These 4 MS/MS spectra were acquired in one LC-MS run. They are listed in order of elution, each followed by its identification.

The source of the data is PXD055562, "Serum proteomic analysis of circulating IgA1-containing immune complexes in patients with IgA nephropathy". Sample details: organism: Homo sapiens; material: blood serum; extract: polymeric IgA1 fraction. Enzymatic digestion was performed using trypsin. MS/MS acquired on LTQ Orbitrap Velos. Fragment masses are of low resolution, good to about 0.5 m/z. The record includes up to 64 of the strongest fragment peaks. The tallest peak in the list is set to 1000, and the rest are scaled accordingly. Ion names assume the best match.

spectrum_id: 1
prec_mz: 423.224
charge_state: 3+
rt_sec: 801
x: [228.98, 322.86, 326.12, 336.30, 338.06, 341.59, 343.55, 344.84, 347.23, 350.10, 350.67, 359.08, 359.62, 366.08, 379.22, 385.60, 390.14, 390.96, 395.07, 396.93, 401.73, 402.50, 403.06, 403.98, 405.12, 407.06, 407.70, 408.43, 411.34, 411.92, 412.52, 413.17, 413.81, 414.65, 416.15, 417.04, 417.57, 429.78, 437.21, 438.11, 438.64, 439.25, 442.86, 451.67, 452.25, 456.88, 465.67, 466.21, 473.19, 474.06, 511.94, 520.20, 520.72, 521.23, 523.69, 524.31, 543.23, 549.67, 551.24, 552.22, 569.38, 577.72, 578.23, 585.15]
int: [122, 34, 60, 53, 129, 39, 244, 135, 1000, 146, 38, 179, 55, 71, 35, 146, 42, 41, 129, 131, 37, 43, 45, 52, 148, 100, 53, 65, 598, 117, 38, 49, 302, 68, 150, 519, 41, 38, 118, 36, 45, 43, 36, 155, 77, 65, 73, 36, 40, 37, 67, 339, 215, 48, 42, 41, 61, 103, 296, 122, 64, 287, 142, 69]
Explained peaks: 338.06 is y2, 437.21 is y3, 551.24 is y4, 344.84 is y5++, 395.07 is y6++, 451.67 is y7++, 520.20 is y8++, 347.23 is y8+++, 577.72 is y9++, 228.98 is b2, 366.08 is b3, 359.08 is b6++, 416.15 is b7++, 438.11 is y3 isotope, 552.22 is y4 isotope
Peptide: IDHLTHNVYR
Probability: 0.99
Modified residues: none
Explained intensity: 41%
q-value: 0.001

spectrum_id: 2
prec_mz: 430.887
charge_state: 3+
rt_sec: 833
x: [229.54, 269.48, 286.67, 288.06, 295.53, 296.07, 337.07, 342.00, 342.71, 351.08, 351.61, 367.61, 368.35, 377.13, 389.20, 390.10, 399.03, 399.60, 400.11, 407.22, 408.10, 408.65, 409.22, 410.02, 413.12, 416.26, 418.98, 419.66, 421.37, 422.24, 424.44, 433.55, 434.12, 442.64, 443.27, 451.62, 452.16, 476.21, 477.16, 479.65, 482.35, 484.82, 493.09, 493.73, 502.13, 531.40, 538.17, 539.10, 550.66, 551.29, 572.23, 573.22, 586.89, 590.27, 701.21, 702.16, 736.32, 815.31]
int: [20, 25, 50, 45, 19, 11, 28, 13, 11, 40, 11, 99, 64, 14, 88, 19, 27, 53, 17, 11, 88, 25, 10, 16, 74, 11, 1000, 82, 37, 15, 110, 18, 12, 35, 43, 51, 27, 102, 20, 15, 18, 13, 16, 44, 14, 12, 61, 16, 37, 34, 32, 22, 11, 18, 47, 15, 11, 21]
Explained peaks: 288.06 is y2, 389.20 is y3, 476.21 is y4, 538.17 is b5, 269.48 is b5++, 701.21 is b6, 351.08 is b6++, 815.31 is b7, 408.10 is b7++, 451.62 is b8++, 572.23 is y5-H2O, 442.64 is b8-H2O++, 390.10 is y3 isotope, 477.16 is y4 isotope, 539.10 is b5 isotope, 702.16 is b6 isotope
Peptide: TAHVEYNSTIR
Probability: 0.99
Modified residues: none
Explained intensity: 24%
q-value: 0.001

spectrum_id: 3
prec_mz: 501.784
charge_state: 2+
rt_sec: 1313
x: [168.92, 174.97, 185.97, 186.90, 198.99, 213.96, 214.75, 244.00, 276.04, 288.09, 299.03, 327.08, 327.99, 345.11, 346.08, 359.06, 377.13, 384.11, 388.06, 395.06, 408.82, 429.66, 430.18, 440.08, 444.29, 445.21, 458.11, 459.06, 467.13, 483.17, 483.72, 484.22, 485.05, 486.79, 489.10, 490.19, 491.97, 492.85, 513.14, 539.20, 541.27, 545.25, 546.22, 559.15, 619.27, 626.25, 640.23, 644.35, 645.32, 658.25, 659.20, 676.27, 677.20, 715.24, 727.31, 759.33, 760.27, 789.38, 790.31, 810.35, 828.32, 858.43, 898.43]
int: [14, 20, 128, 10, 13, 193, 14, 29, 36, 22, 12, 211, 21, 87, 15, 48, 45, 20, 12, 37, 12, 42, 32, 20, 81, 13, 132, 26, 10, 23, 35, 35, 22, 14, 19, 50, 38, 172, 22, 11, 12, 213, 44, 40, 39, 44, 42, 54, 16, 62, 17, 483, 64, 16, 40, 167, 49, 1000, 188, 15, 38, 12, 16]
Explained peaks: 288.09 is y2, 345.11 is y3, 444.29 is y4, 545.25 is y5, 644.35 is y6, 759.33 is y7, 429.66 is y8++, 244.00 is b3, 359.06 is b4, 458.11 is b5, 559.15 is b6, 658.25 is b7, 828.32 is b9, 327.08 is y3-H2O, 626.25 is y6-H2O, 640.23 is b7-H2O, 492.85 is prec-H2O++, 445.21 is y4 isotope, 459.06 is b5 isotope, 546.22 is y5 isotope, 645.32 is y6 isotope, 659.20 is b7 isotope, 760.27 is y7 isotope
Peptide: SGVDVTVGLR
Probability: 0.99
Modified residues: none
Explained intensity: 37%
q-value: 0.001

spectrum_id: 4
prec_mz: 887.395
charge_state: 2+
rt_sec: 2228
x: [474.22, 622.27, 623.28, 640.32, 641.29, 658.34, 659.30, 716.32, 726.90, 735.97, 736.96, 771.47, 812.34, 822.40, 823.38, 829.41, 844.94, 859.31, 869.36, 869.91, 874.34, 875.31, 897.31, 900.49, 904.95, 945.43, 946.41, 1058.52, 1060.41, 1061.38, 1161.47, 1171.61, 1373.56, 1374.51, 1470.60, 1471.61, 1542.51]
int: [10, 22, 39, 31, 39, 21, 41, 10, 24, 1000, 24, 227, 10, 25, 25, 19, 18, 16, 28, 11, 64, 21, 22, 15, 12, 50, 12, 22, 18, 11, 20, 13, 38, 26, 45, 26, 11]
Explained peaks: 474.22 is y4, 897.31 is y7, 1373.56 is y11, 1470.60 is y12, 735.97 is y12++, 771.47 is y13++, 726.90 is y12-H2O++, 859.31 is b8-H2O, 1374.51 is y11 isotope, 1471.61 is y12 isotope
Peptide: MTAPPDTYYEMLEGR
Probability: 0.99
Modified residues: none
Explained intensity: 69%
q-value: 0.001